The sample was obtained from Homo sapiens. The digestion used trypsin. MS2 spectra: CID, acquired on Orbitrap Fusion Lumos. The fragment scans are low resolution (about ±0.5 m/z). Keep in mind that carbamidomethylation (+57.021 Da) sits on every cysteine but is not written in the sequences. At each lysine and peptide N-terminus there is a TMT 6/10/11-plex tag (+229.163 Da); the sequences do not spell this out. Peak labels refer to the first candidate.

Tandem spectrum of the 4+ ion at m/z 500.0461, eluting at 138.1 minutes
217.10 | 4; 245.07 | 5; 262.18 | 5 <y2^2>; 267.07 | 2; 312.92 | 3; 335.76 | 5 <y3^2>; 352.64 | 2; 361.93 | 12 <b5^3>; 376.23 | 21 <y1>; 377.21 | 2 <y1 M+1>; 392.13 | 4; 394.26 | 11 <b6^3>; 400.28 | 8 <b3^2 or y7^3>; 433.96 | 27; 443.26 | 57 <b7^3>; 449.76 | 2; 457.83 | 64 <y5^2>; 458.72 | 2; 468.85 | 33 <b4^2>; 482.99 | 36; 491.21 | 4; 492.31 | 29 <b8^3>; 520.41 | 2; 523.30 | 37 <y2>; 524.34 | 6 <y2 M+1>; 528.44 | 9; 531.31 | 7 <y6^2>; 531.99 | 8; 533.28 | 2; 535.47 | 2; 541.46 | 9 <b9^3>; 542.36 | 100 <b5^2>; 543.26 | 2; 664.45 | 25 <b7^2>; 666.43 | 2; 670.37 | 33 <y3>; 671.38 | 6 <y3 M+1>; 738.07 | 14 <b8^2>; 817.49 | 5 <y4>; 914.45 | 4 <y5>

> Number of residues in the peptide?
The peptide has 10 residues.

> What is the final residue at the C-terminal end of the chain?
Residue: lysine (K).

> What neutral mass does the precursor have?
By the relation M = (m/z − 1.00728) × 4, M is 1996.155 Da.

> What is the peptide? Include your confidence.
KPDHFPFFFK - 0.99

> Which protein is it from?
RNA helicase aquarius (AQR, O60306), residues 115 to 124.

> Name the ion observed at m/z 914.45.
The peak at m/z 914.45 is y5: the last 5 residues (PFFFK), charge 1+.

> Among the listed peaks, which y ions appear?
y1, y2, y3, y4, y5 and y6.